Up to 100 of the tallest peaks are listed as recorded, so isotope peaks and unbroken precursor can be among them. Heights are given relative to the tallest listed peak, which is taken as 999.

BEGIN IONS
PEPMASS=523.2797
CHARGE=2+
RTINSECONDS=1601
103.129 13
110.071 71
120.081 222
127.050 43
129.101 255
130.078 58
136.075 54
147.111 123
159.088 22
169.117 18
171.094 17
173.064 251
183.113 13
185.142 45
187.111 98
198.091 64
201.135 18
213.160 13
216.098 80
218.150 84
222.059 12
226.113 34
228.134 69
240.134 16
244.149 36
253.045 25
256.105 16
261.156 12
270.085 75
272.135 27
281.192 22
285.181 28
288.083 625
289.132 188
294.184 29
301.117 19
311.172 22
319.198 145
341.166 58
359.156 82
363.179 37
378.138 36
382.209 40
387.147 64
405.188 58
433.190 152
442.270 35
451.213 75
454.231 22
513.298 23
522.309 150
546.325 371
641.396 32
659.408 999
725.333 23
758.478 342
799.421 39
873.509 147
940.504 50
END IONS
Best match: DGDVLNLTAK
Conf.: 0.99
Modified residues: none; Chemical formula: C44H76N12O17; Matched intensity: 58%; Cleavages seen: 7 of 9; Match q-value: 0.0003; Precursor neutral mass: 1044.545 Da; Order taken from the database: D1-G2, N6-L7
Fragment matches: y6 = 659.408 | b3 = 288.083 | y5 = 546.325 | y7 = 758.478 | y1-H2O = 129.101 | y8 = 873.509 | y3 = 319.198 | y1 = 147.111 | y2 = 218.150 | a4 = 359.156 | int. LN = 228.134 | b4 = 387.147 | y6-H2O = 641.396 | int. VL = 213.160

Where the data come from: Cleaved with trypsin.